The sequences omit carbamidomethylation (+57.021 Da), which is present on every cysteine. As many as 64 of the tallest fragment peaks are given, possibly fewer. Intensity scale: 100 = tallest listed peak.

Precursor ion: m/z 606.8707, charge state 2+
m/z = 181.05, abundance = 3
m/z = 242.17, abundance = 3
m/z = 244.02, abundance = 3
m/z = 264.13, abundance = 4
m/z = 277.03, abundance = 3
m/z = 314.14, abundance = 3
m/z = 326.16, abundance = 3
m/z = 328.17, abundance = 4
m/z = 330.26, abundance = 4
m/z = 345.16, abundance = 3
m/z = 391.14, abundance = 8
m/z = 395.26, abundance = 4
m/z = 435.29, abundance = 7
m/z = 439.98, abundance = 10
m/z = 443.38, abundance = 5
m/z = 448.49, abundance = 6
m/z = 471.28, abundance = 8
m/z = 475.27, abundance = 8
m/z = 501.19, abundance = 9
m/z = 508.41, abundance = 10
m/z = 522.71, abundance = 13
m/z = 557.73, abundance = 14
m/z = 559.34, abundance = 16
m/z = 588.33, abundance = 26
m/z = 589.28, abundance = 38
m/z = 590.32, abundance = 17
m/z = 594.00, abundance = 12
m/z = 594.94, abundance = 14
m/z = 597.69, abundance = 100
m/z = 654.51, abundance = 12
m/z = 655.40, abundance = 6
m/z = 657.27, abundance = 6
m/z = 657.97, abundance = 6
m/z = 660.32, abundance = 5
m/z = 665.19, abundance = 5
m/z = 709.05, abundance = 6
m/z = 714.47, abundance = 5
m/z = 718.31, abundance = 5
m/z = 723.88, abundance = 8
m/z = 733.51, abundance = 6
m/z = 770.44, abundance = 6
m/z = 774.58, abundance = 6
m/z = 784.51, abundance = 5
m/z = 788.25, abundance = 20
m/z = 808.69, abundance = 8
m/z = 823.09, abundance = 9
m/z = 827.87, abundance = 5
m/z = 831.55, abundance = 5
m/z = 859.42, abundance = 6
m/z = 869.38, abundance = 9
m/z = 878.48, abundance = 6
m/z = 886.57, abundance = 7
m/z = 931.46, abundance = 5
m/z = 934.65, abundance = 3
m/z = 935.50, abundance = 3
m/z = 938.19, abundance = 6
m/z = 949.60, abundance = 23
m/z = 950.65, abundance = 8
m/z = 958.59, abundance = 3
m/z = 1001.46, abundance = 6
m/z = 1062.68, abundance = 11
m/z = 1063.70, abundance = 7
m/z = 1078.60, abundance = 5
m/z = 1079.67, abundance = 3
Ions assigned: 264.13: y(2) | 439.98: b(8) 2+ | 475.27: b(9) 2+ | 559.34: b(5) | 597.69: parent-H2O 2+ | 654.51: y(6) | 655.40: y(6) M+1 | 660.32: b(6) | 878.48: b(8) | 931.46: b(9)-H2O | 949.60: b(9) | 950.65: b(9) M+1 | 1062.68: b(10) | 1063.70: b(10) M+1
Matches: {"R[+6.0201]IPADTFAALK[+4.0251]": "95%"}
PTMs: a heavy SILAC label on R1 and a SILAC label on K11
Elemental formula: C49[13C]6H87[2H]4N15O15
Calculated mass: 1211.7271 Da
Cleavages seen: 5 of 10
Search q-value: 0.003
Protein: Ras GTPase-activating-like protein IQGAP1 (IQGAP1, P46940)
Protein positions: 231-241
Stretches of unproven order: R1-D5, F7-A8

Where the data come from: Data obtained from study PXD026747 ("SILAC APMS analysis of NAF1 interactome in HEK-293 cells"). Species of origin: Homo sapiens. Sample details: strain: Flp-In T-REx 293; material: cells; time: 3 h induction. The digestion used trypsin. The data come from LTQ Orbitrap Elite. Low-resolution MS/MS; allow 0.5 m/z on fragment masses.